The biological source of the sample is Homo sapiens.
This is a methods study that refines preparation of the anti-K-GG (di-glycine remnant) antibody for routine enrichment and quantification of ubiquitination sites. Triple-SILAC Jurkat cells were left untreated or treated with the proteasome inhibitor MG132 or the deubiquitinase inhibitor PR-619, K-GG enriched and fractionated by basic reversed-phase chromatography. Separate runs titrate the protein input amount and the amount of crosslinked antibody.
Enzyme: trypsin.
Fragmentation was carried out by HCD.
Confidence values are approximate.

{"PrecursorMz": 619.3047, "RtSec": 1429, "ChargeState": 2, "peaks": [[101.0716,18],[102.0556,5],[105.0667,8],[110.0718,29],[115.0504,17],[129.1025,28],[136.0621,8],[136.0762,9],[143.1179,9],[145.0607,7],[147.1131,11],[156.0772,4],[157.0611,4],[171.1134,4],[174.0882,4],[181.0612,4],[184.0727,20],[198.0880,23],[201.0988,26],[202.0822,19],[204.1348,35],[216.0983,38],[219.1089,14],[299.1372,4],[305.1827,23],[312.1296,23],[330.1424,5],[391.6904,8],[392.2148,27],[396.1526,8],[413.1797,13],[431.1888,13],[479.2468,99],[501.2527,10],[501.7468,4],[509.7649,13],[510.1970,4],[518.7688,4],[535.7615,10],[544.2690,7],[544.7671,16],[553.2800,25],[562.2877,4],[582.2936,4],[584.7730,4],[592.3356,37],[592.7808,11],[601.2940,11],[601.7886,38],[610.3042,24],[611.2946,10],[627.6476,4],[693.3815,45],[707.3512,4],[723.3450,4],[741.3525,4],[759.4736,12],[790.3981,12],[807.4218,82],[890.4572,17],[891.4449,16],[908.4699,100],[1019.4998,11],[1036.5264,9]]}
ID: GGSQTNTISSTGK (very high, 99%)
Precursor error: +0.2 ppm
Explained intensity: 74%
Cleavages seen: 11 of 12
Protein's organism: Homo sapiens
Explained peaks:
147.1131  y1
204.1348  y2
305.1827  y3
392.2148  y4
479.2468  y5
592.3356  y6
693.3815  y7
807.4218  y8
908.4699  y9
1036.5264  y10
518.7688  y10²⁺
562.2877  y11²⁺
115.0504  b2
202.0822  b3
330.1424  b4
431.1888  b5
129.1025  y1-H2O
790.3981  y8-NH3
890.4572  y9-H2O
891.4449  y9-NH3
1019.4998  y10-NH3
509.7649  y10-H2O²⁺
553.2800  y11-H2O²⁺
184.0727  b3-H2O
312.1296  b4-H2O
413.1797  b5-H2O
741.3525  b8-H2O
174.0882  a3
610.3042  precursor-H2O²⁺
145.0607  int GS
198.0880  int SQ-H2O
216.0983  int SQ
101.0716  immonium Q